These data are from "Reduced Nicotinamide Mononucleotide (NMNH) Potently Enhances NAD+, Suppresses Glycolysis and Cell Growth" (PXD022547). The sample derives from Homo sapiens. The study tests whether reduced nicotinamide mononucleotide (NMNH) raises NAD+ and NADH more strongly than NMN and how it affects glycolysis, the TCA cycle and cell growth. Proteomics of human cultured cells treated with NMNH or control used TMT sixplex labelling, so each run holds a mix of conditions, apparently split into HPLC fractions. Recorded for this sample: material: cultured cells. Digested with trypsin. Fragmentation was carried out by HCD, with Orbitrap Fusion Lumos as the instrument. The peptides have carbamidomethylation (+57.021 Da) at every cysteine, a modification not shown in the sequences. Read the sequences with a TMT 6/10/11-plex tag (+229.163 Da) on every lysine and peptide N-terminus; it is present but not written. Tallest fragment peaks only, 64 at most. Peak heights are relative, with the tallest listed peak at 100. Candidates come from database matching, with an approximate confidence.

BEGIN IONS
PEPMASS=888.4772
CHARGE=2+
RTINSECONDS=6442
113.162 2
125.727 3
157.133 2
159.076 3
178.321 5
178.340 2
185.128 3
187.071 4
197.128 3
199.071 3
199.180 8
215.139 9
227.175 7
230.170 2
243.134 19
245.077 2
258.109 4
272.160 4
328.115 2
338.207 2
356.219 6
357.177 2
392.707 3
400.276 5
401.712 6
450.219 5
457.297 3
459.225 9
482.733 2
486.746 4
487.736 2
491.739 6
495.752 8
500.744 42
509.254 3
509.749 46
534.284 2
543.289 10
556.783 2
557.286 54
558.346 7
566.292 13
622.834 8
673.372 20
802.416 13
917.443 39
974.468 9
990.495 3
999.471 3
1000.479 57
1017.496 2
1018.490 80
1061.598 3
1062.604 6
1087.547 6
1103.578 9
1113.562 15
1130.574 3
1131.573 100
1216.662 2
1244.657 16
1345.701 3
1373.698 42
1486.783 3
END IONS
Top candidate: GLGTDEDTLIEILAS
Probability correct: 99%
Theoretical neutral mass: 1774.9403 Da; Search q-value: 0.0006; Source protein: Annexin A1 (ANXA1, P04083); Position in protein: 129-143; Species: Homo sapiens; Termini: one end was not made by the enzyme; Stretches of unproven order: G1-L2, L13-S15
Peaks accounted for: 1103.578 y10; 400.276 b2; 457.297 b3; 558.346 b4; 673.372 b5; 802.416 b6; 917.443 b7; 1018.490 b8; 1131.573 b9; 1244.657 b10; 1373.698 b11; 1486.783 b12; 159.076 y2-H2O; 272.160 y3-H2O; 1000.479 b8-H2O; 1113.562 b9-H2O; 990.495 a8; 1216.662 a10; 1345.701 a11; 157.133 internal-LA-CO; 185.128 internal-LA; 197.128 internal-TL-H2O; 199.180 internal-LI-CO; 215.139 internal-TL; 227.175 internal-LI; 243.134 internal-IE; 245.077 internal-DE; 338.207 internal-LIE-H2O; 356.219 internal-LIE; 230.170 tag ion